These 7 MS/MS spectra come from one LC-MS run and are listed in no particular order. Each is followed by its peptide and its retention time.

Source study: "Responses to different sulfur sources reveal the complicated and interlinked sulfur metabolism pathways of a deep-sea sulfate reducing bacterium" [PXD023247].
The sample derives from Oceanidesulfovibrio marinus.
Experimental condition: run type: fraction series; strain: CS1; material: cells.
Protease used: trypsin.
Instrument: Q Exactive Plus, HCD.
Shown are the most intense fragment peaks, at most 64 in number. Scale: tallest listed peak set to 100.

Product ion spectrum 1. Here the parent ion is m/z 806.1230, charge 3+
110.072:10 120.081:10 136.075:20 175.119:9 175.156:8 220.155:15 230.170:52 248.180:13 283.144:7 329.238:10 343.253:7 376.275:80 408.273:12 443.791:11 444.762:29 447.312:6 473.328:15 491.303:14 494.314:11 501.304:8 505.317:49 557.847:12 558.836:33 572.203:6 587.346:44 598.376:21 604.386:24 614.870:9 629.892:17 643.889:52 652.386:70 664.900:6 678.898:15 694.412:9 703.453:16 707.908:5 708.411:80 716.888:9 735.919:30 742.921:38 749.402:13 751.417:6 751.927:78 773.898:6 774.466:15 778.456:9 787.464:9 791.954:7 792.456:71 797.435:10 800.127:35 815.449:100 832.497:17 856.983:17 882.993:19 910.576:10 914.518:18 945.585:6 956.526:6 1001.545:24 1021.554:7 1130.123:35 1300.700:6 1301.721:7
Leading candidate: [TMT6plex]-VK[TMT6plex]EATEGLESVYFEK[TMT6plex] (0.99)
Assigned peaks:
120.08 imm. F
136.08 imm. Y
230.17 whole tag
329.24 b1
376.28 y1
408.27 b3++
443.79 b4++
494.31 b5++
505.32 y2
558.84 b6++
587.35 b7++
643.89 b8++
652.39 y3
708.41 b9++
742.92 b10-H2O++
751.93 b10++
792.46 b11-H2O++
797.44 y4-H2O
800.13 p-H2O+++
815.45 y4
882.99 b12++
914.52 y5
956.53 b13++
1001.55 y6
1300.70 y9
Apparently also in the isolation window: [TMT6plex]-K[TMT6plex]GEDIINQNLEVLDK[TMT6plex] (3+), giving y2 491.30, y3 604.39, y4 703.45, y5 832.50, y6 945.59, y9 1301.72
Elution time: 42.6 minutes

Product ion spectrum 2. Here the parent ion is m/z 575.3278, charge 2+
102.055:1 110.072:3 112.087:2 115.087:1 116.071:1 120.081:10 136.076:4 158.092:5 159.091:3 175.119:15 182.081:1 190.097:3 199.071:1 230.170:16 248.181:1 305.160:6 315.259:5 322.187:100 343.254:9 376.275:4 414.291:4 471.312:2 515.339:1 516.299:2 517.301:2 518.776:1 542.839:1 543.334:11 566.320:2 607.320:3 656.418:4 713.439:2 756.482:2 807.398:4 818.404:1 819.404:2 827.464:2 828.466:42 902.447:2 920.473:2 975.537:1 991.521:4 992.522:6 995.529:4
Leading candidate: [TMT6plex]-LAELGDFR (0.99)
Assigned peaks:
102.06 imm. E
112.09 imm. R-NH3
120.08 imm. F
158.09 y1-NH3
175.12 y1
230.17 whole tag
305.16 y2-NH3
315.26 a1
322.19 y2
343.25 b1
414.29 b2
515.34 a3
543.33 b3
566.32 p-H2O++
607.32 y5
656.42 b4
713.44 b5
807.40 y7
828.47 b6
975.54 b7
Elution time: 39.2 minutes

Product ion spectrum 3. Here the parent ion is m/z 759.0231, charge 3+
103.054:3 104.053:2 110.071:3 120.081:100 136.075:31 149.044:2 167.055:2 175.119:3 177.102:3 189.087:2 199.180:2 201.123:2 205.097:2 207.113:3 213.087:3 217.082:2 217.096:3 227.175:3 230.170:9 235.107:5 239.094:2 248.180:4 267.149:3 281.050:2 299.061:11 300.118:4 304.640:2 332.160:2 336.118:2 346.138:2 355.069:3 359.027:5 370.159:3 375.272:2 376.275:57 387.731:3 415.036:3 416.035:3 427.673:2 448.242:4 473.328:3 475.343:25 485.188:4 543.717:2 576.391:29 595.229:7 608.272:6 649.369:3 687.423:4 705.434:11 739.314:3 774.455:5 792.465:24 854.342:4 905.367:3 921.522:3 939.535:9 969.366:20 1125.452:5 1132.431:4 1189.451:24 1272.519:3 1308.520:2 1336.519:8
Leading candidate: [TMT6plex]-AM[Oxidation]C[Carbamidomethyl]MDDYGFFSETVK[TMT6plex] (0.99)
Assigned peaks:
104.05 imm. M
120.08 imm. F
136.08 imm. Y
177.10 int. GF-CO
189.09 int. SE-CO
201.12 int. TV
205.10 int. GF
207.11 int. FS-CO
217.08 int. SE
217.10 int. FS-H2O
230.17 whole tag
235.11 int. FS
336.12 int. DYG
376.28 y1
387.73 y5-H2O++
448.24 b2
475.34 y2
576.39 y3
608.27 b3
687.42 y4-H2O
705.43 y4
739.31 b4
774.46 y5-H2O
792.47 y5
854.34 b5
905.37 b6-CH4SO
921.52 y6-H2O
939.54 y6
969.37 b6
1125.45 b8-CH4SO
1132.43 b7
1189.45 b8
1272.52 b9-CH4SO
1308.52 a9
1336.52 b9
Elution time: 45.6 minutes

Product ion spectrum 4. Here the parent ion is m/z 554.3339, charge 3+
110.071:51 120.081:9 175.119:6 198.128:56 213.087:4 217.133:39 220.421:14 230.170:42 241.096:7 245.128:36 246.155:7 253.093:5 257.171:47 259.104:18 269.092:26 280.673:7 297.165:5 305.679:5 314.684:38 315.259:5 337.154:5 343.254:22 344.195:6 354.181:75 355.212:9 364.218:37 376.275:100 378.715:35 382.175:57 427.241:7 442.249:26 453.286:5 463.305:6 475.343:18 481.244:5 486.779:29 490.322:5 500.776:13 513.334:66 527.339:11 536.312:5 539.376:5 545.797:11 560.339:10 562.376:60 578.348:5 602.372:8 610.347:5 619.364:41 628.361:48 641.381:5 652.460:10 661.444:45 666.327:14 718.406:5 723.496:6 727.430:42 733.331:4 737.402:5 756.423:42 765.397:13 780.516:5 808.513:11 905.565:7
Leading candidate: [TMT6plex]-LFEHPFVSVK[TMT6plex] (0.99)
Assigned peaks:
110.07 imm. H
120.08 imm. F
230.17 whole tag
315.26 a1
343.25 b1
344.20 int. PFV
376.28 y1
378.72 b4++
427.24 b5++
453.29 y6++
475.34 y2
490.32 b2
500.78 b6++
562.38 y3
619.36 b3
661.44 y4
756.42 b4
808.51 y5
905.57 y6
Elution time: 42.8 minutes

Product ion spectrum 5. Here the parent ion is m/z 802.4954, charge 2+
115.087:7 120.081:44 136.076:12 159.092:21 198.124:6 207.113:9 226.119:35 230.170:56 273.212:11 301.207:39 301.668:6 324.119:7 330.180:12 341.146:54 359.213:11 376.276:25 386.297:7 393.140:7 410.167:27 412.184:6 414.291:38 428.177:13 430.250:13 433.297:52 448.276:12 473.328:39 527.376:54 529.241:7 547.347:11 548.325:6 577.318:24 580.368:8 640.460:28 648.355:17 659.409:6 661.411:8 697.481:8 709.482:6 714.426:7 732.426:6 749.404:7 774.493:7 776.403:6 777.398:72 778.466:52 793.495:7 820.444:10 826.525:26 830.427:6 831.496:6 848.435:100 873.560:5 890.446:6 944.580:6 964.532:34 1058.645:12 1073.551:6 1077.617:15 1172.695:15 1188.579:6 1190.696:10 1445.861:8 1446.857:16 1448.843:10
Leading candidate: [TMT6plex]-ALLIGEPTFGK[TMT6plex] (0.99)
Assigned peaks:
120.08 imm. F
230.17 whole tag
273.21 a1
301.21 b1
376.28 y1
386.30 a2
414.29 b2
433.30 y2
527.38 b3
580.37 y3
640.46 b4
697.48 b5
778.47 y5
793.50 p-H2O++
826.53 b6
964.53 y7
1077.62 y8
1172.70 y9-H2O
1190.70 y9
Elution time: 49.0 minutes

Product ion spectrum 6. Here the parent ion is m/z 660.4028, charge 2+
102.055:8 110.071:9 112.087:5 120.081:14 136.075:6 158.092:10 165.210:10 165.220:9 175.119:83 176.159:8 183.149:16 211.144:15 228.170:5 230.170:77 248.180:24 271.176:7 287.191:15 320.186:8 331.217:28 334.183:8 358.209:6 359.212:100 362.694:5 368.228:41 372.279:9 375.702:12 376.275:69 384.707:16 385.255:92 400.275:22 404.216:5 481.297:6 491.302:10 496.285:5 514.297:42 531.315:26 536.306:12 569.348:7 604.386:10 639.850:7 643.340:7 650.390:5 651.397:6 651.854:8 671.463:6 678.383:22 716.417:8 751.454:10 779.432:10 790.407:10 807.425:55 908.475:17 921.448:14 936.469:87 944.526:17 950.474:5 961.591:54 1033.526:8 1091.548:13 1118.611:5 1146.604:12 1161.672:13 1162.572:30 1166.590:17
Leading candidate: [TMT6plex]-EPLFLDK[TMT6plex] (0.99)
Assigned peaks:
102.06 imm. E
120.08 imm. F
230.17 whole tag
331.22 a1
358.21 int. PLF
359.21 b1
376.28 y1
481.30 y6++
491.30 y2
569.35 b3
604.39 y3
651.40 p-H2O++
716.42 b4
751.45 y4
944.53 b6
961.59 y6
Elution time: 42.4 minutes

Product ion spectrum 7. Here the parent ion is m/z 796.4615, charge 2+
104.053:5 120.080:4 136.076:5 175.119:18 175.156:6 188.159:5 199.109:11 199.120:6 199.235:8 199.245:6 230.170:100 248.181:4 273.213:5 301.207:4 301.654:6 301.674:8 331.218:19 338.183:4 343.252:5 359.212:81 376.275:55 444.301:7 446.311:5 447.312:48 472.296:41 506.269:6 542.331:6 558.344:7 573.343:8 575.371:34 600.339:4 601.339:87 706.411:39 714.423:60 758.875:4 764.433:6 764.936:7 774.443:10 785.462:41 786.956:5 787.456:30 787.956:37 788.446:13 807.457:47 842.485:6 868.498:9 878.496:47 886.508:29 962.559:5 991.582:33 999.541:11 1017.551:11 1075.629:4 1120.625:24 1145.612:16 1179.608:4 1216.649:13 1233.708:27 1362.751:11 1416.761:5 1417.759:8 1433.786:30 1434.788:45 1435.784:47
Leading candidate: [TMT6plex]-ELELATMQAK[TMT6plex] (0.99)
Assigned peaks:
104.05 imm. M
230.17 whole tag
331.22 a1
359.21 b1
376.28 y1
444.30 a2
447.31 y2
472.30 b2
558.34 y3-NH3
573.34 a3
575.37 y3
601.34 b3
706.41 y4
714.42 b4
785.46 b5
787.46 p-H2O++
787.96 p-H2O++ 13C
807.46 y5
868.50 b6-H2O
878.50 y6
886.51 b6
991.58 y7
999.54 b7-H2O
1017.55 b7
1120.63 y8
1145.61 b8
1216.65 b9
1233.71 y9
Elution time: 38.2 minutes